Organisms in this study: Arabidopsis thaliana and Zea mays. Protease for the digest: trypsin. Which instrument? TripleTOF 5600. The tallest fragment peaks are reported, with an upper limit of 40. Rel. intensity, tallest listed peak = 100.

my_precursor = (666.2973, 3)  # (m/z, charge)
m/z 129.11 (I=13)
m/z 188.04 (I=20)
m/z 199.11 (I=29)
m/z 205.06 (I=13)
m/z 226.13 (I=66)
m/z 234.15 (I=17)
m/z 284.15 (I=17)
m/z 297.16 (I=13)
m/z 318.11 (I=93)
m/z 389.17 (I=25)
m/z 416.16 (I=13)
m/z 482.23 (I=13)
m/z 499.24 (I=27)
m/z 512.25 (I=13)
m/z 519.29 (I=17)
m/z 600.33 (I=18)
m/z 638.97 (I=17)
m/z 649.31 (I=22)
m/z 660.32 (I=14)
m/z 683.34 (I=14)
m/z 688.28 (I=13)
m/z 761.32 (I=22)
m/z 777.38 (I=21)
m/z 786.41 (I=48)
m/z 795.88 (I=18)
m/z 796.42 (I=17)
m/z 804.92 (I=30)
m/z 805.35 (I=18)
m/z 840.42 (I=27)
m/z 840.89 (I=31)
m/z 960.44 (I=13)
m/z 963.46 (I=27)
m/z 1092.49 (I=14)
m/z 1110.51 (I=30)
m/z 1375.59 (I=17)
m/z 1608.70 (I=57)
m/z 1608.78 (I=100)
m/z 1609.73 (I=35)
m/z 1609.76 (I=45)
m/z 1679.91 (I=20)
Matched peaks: 318.11: b3; 1608.70: y14; 1609.73: y14 iso1; 1110.51: y9; 840.42: y15++; 963.46: y8; 649.31: y5; 777.38: y6; 795.88: y14-H2O++; 234.15: y2; 683.34: y12-NH3++; 1092.49: y9-H2O; 482.23: y8++; 416.16: int(HYD); 512.25: y4
Leading candidate: (+42.01)-AGM(+15.99)APEGSQFDAKHYDSK [highly likely]
PTMs: acetylation on the N-terminus and oxidation on M3
Elemental formula: C85H125N23O31S
Intensity explained: 38%
Cleavages seen: 8 of 17
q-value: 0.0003
Neutral mass: 1995.870 Da